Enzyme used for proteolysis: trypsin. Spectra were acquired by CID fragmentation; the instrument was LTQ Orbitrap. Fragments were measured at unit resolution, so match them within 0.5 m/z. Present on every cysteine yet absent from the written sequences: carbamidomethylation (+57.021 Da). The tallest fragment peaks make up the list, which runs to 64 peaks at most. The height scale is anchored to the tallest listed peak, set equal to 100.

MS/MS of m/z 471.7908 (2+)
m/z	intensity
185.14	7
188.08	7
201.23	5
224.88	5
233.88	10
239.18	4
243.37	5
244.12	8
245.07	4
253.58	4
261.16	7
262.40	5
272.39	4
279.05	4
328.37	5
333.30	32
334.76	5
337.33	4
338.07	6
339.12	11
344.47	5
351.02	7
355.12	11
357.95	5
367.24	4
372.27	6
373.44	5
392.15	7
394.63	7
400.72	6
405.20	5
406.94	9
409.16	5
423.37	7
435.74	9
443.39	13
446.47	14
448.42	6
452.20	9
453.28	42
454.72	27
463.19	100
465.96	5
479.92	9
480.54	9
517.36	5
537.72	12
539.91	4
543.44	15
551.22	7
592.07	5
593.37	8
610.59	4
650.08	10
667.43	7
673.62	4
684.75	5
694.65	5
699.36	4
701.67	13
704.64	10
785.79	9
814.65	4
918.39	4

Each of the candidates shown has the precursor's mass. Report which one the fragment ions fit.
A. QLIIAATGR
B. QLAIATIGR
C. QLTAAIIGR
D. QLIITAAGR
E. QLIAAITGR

Choice E, QLIAAITGR. A count of matched b and y ions gives 6 for A, 5 for B, 3 for C, 5 for D and 8 for E.

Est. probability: 99%
Peaks accounted for: 463.19 -> p-H2O++ | 333.30 -> y3+ | 446.47 -> y4+ | 701.67 -> y7+ | 355.12 -> b3+ | 480.54 -> b5-NH3+ | 694.65 -> b7-NH3+ | 517.36 -> y5+ | 814.65 -> y8+ | 610.59 -> b6+ | 337.33 -> b3-H2O+